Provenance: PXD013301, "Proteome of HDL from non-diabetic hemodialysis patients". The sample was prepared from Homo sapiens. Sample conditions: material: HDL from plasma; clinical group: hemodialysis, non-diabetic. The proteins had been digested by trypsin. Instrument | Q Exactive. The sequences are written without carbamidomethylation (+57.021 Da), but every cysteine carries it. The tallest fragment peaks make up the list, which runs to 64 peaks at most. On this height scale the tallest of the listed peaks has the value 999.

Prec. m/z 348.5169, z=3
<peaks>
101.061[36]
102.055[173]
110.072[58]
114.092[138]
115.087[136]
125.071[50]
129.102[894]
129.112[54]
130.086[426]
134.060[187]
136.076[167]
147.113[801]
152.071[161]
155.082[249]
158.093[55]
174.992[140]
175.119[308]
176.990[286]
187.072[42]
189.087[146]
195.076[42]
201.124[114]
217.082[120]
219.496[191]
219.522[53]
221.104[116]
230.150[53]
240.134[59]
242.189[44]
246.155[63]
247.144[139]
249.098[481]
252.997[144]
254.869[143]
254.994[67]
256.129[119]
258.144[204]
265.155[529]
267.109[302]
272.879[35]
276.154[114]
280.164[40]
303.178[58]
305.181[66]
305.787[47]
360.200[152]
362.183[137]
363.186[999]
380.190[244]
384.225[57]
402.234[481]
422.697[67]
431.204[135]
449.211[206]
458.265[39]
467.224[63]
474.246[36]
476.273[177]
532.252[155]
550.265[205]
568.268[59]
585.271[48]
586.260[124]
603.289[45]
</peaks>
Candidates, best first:
1. EHLSTLSEK	confident, 99%
Mods: none | Chemical formula: C44H74N12O17 | Calculated mass: 1042.5295 Da | Error: -0.6 ppm | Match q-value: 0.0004 | Order taken from the database: E1-H2
Ions assigned: 147.11 (y1 +K) | 276.15 (y2 +E) | 363.19 (y3 +S) | 476.27 (y4 +L) | 267.11 (b2 +EH) | 134.06 (b2++) | 380.19 (b3 +L) | 467.22 (b4 +S) | 568.27 (b5 +T) | 449.21 (b8++ +LSE) | 129.10 (y1-H2O) | 130.09 (y1-NH3) | 258.14 (y2-H2O) | 458.27 (y4-H2O) | 249.10 (b2-H2O) | 362.18 (b3-H2O) | 550.27 (b5-H2O) | 102.06 (a1) | 189.09 (int. ST) | 201.12 (int. LS) | 217.08 (int. SE) | 110.07 (Imm-H)